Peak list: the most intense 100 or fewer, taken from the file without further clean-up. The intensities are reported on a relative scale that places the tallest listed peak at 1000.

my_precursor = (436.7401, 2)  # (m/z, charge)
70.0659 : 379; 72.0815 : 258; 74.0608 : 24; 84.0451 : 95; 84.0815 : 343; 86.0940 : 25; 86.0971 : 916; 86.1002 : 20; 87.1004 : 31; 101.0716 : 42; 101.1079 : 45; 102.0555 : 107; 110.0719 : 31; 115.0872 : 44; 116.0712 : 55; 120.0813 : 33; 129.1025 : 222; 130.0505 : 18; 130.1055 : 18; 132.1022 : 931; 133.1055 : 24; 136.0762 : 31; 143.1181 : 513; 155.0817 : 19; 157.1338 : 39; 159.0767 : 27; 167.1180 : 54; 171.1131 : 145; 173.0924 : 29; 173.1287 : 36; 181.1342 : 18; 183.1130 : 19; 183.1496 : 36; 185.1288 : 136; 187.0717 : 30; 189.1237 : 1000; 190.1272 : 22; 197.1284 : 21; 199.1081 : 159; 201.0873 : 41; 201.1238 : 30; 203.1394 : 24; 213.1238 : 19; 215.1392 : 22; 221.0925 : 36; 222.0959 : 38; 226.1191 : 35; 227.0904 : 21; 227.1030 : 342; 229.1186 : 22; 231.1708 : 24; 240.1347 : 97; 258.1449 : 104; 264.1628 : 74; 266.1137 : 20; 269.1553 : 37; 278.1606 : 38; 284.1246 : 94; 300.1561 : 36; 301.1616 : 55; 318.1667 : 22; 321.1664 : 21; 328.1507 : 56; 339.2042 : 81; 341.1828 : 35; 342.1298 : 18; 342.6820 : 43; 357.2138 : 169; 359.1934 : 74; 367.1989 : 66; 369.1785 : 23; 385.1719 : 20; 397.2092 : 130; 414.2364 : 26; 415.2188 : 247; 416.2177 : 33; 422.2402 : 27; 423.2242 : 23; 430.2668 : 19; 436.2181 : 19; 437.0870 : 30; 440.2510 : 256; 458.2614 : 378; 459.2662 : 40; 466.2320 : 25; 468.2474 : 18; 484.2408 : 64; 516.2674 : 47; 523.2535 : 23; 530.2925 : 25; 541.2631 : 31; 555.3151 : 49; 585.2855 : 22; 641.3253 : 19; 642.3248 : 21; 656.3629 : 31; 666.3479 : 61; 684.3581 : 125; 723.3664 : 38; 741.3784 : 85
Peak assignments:
y2: 189.1237
y1: 132.1022
imm L/I: 86.0971
imm P: 70.0659
b4: 458.2614
imm K-NH3: 84.0815
internal-PE: 227.1030
imm V: 72.0815
b4-H2O: 440.2510
y4: 415.2188
b3: 357.2138
internal-TP: 199.1081
y2-H2O: 171.1131
y4-H2O: 397.2092
b6: 684.3581
imm E: 102.0555
b2: 258.1449
b2-H2O: 240.1347
imm E-H2O: 84.0451
internal-PEG: 284.1246
b7: 741.3784
b3-H2O: 339.2042
b6-H2O: 666.3479
internal-TPE: 328.1507
b5: 555.3151
y5: 516.2674
a1: 101.1079
b6^2+: 342.6820
b4 13C: 459.2662
b5^2+: 278.1606
b7-H2O: 723.3664
b5-H2O^2+: 269.1553
internal-VT-CO: 173.1287
y3-H2O: 300.1561
a6: 656.3629
imm L/I 13C: 87.1004
internal-VT: 201.1238
internal-EG: 187.0717
internal-EG-CO: 159.0767
y1 13C: 133.1055
imm T: 74.0608
y3: 318.1667
internal-EV: 229.1186
y2 13C: 190.1272
internal-TPEG: 385.1719
internal-PEG-H2O: 266.1137
internal-VT-H2O: 183.1130
a4: 430.2668
Best hit: KEVTPEGL (confidence 0.60); or KDITPEGL (confidence 0.35)
The evidence is split between these peptides.
Observed mass: 871.466 Da

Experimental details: The sample originates from Homo sapiens. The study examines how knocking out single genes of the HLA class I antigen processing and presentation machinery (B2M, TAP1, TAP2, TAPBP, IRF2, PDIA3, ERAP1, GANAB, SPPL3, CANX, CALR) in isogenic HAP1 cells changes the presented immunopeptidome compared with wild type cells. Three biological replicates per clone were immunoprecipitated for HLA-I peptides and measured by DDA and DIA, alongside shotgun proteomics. Recorded for this sample: strain: HAP1; material: cultured cells; extract: HLA class I immunopeptides (W6/32 immunoprecipitation). The peptides under study were measured in the absence of a protease digestion step. Mass spectrometer: Q Exactive HF. Fragmentation method: HCD.